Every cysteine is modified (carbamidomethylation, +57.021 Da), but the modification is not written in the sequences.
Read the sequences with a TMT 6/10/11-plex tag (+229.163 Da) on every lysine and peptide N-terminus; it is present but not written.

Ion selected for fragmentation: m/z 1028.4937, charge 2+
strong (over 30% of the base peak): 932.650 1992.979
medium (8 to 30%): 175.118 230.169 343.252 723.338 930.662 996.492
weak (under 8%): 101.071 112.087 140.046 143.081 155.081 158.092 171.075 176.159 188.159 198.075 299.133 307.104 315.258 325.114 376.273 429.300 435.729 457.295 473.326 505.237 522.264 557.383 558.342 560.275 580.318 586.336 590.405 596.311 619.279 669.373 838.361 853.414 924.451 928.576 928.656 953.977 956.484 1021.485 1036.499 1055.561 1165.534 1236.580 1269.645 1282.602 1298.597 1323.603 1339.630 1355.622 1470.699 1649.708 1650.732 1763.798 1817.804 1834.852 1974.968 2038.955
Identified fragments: 175.118 is y1; 522.264 is y4; 723.338 is y6; 838.361 is y7; 1036.499 is y9; 1165.534 is y10; 1236.580 is y11; 1323.603 is y12; 343.252 is b1; 457.295 is b2; 586.336 is b3; 158.092 is y1-NH3; 505.237 is y4-NH3; 619.279 is y5-NH3; 669.373 is b4-CH4SO; 956.484 is b7-CH4SO; 1269.645 is b10-CH4SO; 315.258 is a1; 429.300 is a2; 558.342 is a3; 996.492 is precursor-CH4SO²⁺; 112.087 is imm R-NH3; 230.169 is cleaved tag
Proposed peptide: LNEM[Oxidation]SAEVVDSNPYSR, 99%
Mods: oxidation on M4 | Formula: C83[13C]4H139N22[15N]O32S | Calculated mass: 2054.9782 Da | Error: -2.6 ppm | Matched intensity: 30% | Bonds covered: 11 of 15 | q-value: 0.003 | Protein match: Ubiquitin-like modifier-activating enzyme 5 (NEMVEDRAFT_v1g189522, A7SGA5) | Location: 33-48 | Neutral mass: 2054.973 Da | Residues whose order the peaks leave open: S11-N12, P13-S15

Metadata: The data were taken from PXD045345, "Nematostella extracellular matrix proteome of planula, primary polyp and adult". The sample originates from Nematostella vectensis. Peptides were generated by digestion with trypsin. Mass spectrometer used: Q Exactive.